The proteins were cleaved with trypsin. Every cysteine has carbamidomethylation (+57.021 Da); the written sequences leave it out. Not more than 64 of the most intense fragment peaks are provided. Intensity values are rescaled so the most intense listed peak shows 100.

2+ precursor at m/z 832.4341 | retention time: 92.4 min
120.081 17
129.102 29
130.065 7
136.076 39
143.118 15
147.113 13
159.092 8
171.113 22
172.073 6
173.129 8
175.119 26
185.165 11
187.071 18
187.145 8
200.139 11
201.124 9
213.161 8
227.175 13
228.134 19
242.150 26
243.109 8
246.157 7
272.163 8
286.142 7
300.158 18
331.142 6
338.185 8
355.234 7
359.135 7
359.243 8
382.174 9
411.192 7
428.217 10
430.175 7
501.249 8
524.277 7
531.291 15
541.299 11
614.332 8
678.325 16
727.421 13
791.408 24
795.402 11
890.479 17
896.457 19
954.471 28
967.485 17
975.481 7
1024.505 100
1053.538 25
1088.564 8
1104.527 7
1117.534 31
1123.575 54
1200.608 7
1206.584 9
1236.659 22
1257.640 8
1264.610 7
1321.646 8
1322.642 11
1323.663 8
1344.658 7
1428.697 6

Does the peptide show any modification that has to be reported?
No, there is none to report.

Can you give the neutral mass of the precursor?
1662.854 Da, the result of (m/z minus 1.00728) times 2.

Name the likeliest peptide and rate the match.
- GELQLVGATTLNEYR - firm, 99%

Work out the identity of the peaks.
136.076 imm. Y | 175.119 y1 | 187.071 b2 | 228.134 VGA internal | 272.163 a3 | 300.158 b3 | 338.185 y2 | 355.234 LQL internal | 411.192 b4-NH3 | 428.217 b4 | 524.277 b5-NH3 | 541.299 b5 | 795.402 y6 | 896.457 y7 | 967.485 y8 | 1024.505 y9 | 1123.575 y10 | 1236.659 y11